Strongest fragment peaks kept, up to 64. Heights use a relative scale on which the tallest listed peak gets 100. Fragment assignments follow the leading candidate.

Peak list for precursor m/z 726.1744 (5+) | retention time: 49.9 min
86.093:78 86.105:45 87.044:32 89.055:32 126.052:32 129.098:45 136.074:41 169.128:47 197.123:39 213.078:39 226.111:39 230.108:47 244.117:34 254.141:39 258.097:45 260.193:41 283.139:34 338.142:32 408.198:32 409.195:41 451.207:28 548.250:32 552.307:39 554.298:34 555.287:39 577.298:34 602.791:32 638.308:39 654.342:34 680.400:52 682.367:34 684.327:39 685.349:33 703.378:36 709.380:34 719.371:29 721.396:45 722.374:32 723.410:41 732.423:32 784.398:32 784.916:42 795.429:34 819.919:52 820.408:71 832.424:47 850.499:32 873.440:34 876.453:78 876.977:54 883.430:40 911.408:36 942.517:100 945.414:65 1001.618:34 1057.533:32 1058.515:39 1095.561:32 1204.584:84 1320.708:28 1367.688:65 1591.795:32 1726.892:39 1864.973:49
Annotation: y2 +IK = 260.19, y4 +YE = 552.31, y5 +K = 680.40, y6 +D = 795.43, y7 +F = 942.52, y8 +D = 1057.53, y9 +F = 1204.58, y9²⁺ = 602.79, y10²⁺ +Y = 684.33, y12²⁺ +SI = 784.40, y13²⁺ +A = 819.92, y14²⁺ +I = 876.45, y15 +I = 1864.97, b7 = 721.40, b10²⁺ +EEK = 554.30, b3-NH3 = 338.14, b7-H2O = 703.38, b8-H2O = 832.42, b17-NH3²⁺ = 873.44, immonium Y = 136.07
Possible peptides:
* QEPAPVVEEKPAIESGTIIASIYFDFDKYEIK - 90%
Formula: C168H256N36O53
Calculated monoisotopic mass: 3625.8443 Da
Share of listed intensity explained: 35%

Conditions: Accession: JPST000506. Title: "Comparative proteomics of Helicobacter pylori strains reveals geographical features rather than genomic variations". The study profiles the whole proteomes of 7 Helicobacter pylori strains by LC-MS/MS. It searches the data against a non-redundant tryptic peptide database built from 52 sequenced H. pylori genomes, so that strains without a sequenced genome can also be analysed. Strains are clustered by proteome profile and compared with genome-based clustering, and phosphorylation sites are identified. The sample: organism: Helicobacter pylori. The digest was prepared with trypsin.